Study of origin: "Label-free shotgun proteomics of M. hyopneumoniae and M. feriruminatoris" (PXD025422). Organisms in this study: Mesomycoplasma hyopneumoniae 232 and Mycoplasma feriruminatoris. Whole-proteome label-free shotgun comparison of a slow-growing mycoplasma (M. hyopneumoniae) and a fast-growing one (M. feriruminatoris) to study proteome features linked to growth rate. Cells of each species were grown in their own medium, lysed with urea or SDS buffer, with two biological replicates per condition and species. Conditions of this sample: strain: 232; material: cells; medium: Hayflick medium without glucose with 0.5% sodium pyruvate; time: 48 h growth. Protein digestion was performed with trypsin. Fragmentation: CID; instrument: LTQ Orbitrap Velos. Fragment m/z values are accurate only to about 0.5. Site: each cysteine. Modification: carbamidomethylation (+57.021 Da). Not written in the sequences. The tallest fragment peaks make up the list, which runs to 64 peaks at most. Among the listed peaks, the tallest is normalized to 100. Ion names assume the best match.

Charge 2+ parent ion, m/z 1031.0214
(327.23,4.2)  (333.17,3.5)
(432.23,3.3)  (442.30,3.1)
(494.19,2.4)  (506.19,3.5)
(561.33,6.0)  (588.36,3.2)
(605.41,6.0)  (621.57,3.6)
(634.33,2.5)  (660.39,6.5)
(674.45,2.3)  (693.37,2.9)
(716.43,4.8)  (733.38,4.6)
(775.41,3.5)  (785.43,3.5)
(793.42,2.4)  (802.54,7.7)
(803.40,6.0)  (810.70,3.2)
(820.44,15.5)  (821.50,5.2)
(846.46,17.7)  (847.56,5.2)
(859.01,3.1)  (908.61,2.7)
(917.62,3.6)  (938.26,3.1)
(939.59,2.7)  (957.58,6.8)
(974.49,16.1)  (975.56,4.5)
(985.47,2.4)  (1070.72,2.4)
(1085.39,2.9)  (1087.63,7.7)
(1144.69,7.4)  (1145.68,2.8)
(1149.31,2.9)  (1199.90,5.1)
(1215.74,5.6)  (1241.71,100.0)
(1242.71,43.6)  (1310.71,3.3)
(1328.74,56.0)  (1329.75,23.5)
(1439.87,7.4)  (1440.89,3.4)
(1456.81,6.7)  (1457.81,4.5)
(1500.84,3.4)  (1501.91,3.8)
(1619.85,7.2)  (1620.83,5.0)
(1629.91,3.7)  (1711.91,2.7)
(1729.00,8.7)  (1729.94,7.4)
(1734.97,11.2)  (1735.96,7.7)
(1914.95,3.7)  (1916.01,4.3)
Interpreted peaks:
  333.17 y2
  432.23 y3
  561.33 y4
  660.39 y5
  846.46 y7
  1144.69 y10
  1241.71 y11
  621.57 y11^2
  1328.74 y12
  1456.81 y13
  1619.85 y14
  810.70 y14^2
  1734.97 y15
  327.23 b3
  442.30 b4
  605.41 b5
  733.38 b6
  820.44 b7
  1215.74 b11
  1500.84 b14
  1629.91 b15
  1729.00 b16
  1914.95 b17
  1310.71 y12-H2O
  1439.87 y13-NH3
  588.36 b5-NH3
  716.43 b6-NH3
  802.54 b7-H2O
  1711.91 b16-NH3
  974.49 b9 or y8
  821.50 b7 iso1
  847.56 y7 iso1
  1145.68 y10 iso1
  1242.71 y11 iso1
  1329.75 y12 iso1
  1440.89 y13-NH3 iso1
  1457.81 y13 iso1
  1501.91 b14 iso1
  1620.83 y14 iso1
  1729.94 b16 iso1
  1735.96 y15 iso1
  1916.01 b17 iso1
Assignment: NLVDYQSPGLQGEVEVWK (0.99)
Modifications: none
Elemental formula: C93H141N23O30
Calculated monoisotopic mass: 2060.0215 Da
Precursor mass error: +3.3 ppm
Bond coverage: 12 of 17
Precursor neutral mass: 2060.028 Da
Order taken from the database: N1-V3, G9-Q11, G12-E13